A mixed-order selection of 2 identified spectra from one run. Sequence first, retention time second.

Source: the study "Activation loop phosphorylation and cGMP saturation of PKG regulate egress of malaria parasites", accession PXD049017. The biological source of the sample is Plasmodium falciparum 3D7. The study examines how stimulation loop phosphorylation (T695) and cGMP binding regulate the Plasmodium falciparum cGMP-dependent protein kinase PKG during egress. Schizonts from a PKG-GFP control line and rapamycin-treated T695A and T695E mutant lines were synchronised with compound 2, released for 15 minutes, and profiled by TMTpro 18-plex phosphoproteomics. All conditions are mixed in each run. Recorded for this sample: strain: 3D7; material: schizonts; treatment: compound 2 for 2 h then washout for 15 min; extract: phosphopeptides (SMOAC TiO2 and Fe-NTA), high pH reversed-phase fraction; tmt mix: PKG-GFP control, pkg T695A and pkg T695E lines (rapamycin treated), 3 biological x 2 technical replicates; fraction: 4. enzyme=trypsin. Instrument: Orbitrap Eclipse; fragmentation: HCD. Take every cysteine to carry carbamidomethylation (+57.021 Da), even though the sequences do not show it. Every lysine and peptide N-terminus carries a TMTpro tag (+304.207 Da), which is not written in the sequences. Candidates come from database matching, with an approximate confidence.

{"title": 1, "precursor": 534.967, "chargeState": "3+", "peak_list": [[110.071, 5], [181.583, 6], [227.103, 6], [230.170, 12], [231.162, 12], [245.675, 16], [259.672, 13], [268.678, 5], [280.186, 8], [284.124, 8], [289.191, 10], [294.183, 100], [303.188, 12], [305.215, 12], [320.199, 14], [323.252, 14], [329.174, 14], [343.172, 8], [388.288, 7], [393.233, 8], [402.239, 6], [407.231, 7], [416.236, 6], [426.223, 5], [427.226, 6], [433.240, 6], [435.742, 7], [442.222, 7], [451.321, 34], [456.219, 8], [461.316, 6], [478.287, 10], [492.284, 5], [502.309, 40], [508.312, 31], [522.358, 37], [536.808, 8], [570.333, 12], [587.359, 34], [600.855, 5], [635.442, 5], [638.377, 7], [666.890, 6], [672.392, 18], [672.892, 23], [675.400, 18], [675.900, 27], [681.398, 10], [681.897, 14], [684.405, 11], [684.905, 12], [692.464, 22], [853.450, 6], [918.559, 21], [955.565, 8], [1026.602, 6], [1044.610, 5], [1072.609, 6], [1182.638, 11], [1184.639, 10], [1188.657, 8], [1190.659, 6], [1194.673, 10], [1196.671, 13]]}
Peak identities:
mz,ion
451.32,y1
522.36,y2
635.44,y3
692.46,y4
918.56,y6
461.32,b1
231.16,b1²⁺
259.67,b2²⁺
343.17,b3²⁺
456.22,b5²⁺
1044.61,y8-H3PO4
587.36,b3-H3PO4
294.18,b3-H3PO4²⁺
407.23,b5-H3PO4²⁺
435.74,b6-H3PO4²⁺
492.28,b7-H3PO4²⁺
502.31,precursor-H3PO4³⁺
227.10,internal-PE
284.12,internal-PEG
305.22,cleaved tag
Proposed peptides:
- RGS[Phospho]PEGLAK | confident
Retention time: 39.9 min

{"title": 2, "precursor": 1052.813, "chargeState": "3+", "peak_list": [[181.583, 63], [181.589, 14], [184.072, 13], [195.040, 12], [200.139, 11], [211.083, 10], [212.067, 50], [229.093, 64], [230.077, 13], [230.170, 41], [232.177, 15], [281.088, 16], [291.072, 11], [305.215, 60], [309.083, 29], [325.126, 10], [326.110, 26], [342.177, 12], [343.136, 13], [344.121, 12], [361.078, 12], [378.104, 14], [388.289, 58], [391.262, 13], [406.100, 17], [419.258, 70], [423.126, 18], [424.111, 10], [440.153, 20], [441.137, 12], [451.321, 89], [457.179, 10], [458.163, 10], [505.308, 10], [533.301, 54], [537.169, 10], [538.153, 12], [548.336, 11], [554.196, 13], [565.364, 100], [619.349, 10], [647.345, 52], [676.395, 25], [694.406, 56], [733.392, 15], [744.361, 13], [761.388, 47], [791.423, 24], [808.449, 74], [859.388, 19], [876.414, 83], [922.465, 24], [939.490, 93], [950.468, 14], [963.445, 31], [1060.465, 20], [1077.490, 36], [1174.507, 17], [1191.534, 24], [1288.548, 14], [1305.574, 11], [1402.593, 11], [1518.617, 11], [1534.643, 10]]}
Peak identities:
mz,ion
451.32,y1
565.36,y2
694.41,y3
808.45,y4
939.49,y5
419.26,b1
533.30,b2
647.35,b3
761.39,b4
876.41,b5
963.45,b6
1077.49,b7
1191.53,b8
1305.57,b9
1534.64,b11
548.34,y2-NH3
676.40,y3-H2O
791.42,y4-NH3
922.47,y5-NH3
744.36,b4-NH3
859.39,b5-NH3
1060.47,b7-NH3
1174.51,b8-NH3
1288.55,b9-NH3
1402.59,b10-NH3
391.26,a1
505.31,a2
619.35,a3
733.39,a4
229.09,internal-NN
230.08,internal-ND
342.18,internal-NNI
343.14,internal-NNN
344.12,internal-NND
457.18,internal-NNNN
458.16,internal-NNND
305.22,cleaved tag
Proposed peptides:
- NNNNDSNNNNDNNNNNIMNENK | confident
Retention time: 39.3 min